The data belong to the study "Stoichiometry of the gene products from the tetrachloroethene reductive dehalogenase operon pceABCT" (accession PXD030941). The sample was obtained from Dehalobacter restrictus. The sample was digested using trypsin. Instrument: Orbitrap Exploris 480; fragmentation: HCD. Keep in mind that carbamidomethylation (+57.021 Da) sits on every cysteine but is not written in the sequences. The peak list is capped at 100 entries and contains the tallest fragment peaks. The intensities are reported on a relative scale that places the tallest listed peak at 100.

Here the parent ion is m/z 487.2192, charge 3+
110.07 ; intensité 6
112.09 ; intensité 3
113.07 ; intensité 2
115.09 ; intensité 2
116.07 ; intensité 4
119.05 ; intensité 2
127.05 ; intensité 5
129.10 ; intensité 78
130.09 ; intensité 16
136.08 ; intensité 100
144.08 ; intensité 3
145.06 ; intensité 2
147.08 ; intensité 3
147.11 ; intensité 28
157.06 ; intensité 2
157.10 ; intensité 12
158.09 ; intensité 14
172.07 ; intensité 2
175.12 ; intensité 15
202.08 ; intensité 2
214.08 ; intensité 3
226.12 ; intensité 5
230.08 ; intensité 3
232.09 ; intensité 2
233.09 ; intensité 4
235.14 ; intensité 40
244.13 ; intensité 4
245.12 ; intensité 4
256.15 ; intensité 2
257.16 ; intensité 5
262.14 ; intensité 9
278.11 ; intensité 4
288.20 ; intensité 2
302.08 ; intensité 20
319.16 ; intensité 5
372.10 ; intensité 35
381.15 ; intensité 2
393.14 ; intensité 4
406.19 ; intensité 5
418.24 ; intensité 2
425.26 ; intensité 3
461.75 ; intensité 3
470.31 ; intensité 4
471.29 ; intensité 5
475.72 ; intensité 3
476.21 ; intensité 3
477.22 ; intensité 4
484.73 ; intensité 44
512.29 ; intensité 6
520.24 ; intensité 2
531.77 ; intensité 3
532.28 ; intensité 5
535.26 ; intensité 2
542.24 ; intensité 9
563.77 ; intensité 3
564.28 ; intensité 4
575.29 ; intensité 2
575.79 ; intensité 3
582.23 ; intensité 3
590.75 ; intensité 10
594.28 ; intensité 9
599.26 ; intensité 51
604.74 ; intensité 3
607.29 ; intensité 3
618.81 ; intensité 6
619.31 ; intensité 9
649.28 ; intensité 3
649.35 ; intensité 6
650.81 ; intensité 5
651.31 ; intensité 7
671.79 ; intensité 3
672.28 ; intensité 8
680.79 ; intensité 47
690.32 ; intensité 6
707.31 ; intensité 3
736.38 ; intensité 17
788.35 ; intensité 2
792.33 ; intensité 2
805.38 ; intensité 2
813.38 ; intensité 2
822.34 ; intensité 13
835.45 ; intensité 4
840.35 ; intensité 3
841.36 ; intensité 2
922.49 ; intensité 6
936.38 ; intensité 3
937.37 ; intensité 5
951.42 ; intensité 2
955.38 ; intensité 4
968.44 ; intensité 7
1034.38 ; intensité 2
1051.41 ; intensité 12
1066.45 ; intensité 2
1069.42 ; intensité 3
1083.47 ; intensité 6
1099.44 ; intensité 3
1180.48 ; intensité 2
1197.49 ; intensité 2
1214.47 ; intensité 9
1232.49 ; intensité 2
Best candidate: VYNDYRENSGDK
Reliability: confident
Backbone bonds with an ion: 11 of 11; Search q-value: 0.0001; From protein: Threonine synthase (GQ588_06535, A0A857DGA2); Location: 401-412; Organism: Dehalobacter restrictus; Measured neutral mass: 1458.636 Da
Fragment matches: y1 (147.11), y2 (262.14), y3 (319.16), y4 (406.19), y5 (520.24), y6 (649.28), y7 (805.38), y8 (968.44), y8^2 (484.73), y9 (1083.47), y9^2 (542.24), y10^2 (599.26), y11^2 (680.79), y1-H2O (129.10), y1-NH3 (130.09), y2-H2O (244.13), y7-NH3 (788.35), y8-NH3 (951.42), y8-H2O^2 (475.72), y8-NH3^2 (476.21), y9-NH3 (1066.45), y11-H2O^2 (671.79), y11-NH3^2 (672.28), b2-H2O (245.12), a2 (235.14), internal SG-H2O (127.05), internal SG (145.06), internal NS (202.08), internal ND (230.08), internal YN (278.11), internal YND (393.14), imm R-NH3 (112.09), imm Y (136.08)
Apparently also in the isolation window: GVSSGM[Oxidation]SVSHSHIR [z=3] - b2 (157.10), y1 (175.12), y2 (288.20), y3 (425.26), y4 (512.29), y5 (649.35), y6 (736.38), y7 (835.45), y8 (922.49)